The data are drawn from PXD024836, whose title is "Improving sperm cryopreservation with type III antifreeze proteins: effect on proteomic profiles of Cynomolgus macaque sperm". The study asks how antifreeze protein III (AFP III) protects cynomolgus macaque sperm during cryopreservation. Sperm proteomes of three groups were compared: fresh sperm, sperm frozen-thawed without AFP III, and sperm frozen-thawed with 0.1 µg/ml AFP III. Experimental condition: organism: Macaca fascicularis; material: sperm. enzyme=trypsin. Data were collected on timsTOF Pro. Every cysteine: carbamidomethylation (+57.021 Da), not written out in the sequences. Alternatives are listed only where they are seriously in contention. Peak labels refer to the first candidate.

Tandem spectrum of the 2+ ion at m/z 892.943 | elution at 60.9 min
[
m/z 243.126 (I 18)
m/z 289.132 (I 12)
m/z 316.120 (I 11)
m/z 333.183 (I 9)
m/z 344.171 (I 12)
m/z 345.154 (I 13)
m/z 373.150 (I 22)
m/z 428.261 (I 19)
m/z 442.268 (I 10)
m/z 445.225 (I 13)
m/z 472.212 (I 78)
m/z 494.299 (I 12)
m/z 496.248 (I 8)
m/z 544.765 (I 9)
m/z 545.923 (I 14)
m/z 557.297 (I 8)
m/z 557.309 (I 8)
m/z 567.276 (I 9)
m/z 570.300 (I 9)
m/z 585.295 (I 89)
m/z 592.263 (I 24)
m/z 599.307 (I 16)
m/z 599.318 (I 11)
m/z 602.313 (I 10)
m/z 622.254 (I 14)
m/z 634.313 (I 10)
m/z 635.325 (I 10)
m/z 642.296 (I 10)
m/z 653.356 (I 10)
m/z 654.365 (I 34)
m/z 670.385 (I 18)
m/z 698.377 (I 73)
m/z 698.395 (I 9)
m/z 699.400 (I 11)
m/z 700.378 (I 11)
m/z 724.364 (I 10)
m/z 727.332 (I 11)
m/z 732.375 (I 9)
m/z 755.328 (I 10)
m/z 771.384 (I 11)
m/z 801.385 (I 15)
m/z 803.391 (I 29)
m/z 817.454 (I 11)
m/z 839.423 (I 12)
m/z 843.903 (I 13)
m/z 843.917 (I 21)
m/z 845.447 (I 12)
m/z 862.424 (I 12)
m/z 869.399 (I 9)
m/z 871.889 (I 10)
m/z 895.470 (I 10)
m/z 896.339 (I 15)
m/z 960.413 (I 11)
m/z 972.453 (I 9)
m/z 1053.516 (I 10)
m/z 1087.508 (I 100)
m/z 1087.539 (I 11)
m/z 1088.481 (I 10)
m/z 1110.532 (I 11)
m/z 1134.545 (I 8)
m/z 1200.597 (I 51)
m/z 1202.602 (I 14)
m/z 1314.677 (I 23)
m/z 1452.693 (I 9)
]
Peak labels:
y(2)	333.183
y(3)	496.248
y(5)	732.375
y(8)	1087.508
y(9)	1200.597
b(4)	472.212
b(5)	585.295
b(6)	698.395
b(9)	1053.516
b(12)	1452.693
y(7)-H2O	972.453
b(5)-H2O	567.276
a(5)	557.297
a(6)	670.385
internal PEEVH	592.263
internal PEEVHY	755.328
Peptide call: VGWEILPEEVHYWK [good, 90%]
Modified residues: none; Calculated mass: 1783.8934 Da; Intensity explained: 39%; Residues the ladder does not order: V1-E4, P7-E9, V10-H11, W13-K14